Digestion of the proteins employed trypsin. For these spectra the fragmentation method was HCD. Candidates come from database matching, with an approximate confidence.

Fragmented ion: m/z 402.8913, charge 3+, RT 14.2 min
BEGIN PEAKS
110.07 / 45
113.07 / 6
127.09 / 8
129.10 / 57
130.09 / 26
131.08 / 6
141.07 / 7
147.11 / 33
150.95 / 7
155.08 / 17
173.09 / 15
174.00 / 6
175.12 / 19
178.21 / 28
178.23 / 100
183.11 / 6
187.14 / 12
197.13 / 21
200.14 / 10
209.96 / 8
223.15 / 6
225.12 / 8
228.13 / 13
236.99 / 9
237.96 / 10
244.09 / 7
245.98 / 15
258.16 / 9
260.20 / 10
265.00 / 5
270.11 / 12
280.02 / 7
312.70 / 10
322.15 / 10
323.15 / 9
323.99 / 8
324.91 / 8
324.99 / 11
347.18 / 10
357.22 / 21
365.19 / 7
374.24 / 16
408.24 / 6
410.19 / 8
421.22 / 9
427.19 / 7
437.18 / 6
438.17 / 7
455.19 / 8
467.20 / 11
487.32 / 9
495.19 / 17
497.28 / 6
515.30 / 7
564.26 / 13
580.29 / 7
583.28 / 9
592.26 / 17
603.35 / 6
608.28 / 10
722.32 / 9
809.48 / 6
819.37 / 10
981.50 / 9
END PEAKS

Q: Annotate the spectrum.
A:
y1+ +K: 147.11
y2+ +L: 260.20
y3+ +N: 374.24
y4+ +I: 487.32
y5++ +H: 312.70
y10+: 981.50
b7+: 583.28
y1-H2O+: 129.10
y1-NH3+: 130.09
int. PGD: 270.11
int. GGAH: 323.15
int. HIN: 365.19
int. PGDGGA: 455.19
Imm-H: 110.07

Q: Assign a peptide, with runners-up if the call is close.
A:
1. KPGDGGAHINLK [99%]

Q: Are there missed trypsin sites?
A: Zero.

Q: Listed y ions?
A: y1, y2, y3, y4, y5 and y10.